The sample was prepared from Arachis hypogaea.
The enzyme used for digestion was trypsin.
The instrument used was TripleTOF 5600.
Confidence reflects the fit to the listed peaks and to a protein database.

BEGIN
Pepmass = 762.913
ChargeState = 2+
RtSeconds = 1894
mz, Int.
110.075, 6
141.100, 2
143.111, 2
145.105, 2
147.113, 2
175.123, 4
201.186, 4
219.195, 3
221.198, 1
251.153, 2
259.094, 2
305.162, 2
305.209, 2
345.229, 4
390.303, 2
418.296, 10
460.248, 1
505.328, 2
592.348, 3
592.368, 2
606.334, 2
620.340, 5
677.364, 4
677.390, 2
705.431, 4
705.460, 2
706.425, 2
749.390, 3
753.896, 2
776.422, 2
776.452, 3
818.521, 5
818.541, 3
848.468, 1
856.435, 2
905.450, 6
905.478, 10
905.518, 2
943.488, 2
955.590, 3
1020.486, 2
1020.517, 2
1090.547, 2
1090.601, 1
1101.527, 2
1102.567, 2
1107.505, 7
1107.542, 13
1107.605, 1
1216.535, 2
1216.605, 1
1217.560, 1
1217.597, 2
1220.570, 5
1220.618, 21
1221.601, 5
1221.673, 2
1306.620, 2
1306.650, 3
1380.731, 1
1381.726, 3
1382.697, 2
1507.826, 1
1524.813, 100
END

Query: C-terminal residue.
Arginine, R.

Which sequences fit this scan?
[iTRAQ8plex]-LSDEVAGNLFR (confidence 0.99)

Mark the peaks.
305.162 is y2-NH3+, 390.303 is a1+, 418.296 is b1+, 505.328 is b2+, 592.368 is a3+, 606.334 is y5+, 677.364 is y6+, 749.390 is b4+, 776.452 is y7+, 848.468 is b5+, 905.478 is y8+, 1020.517 is y9+, 1090.547 is b8+, 1107.542 is y10+

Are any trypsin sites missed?
Zero missed sites.

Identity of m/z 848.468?
That peak, m/z 848.468, is b5+: the first 5 residues (LSDEV), charge 1+.

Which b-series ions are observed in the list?
b1, b2, b4, b5 and b8.

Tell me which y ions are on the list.
y5, y6, y7, y8, y9 and y10.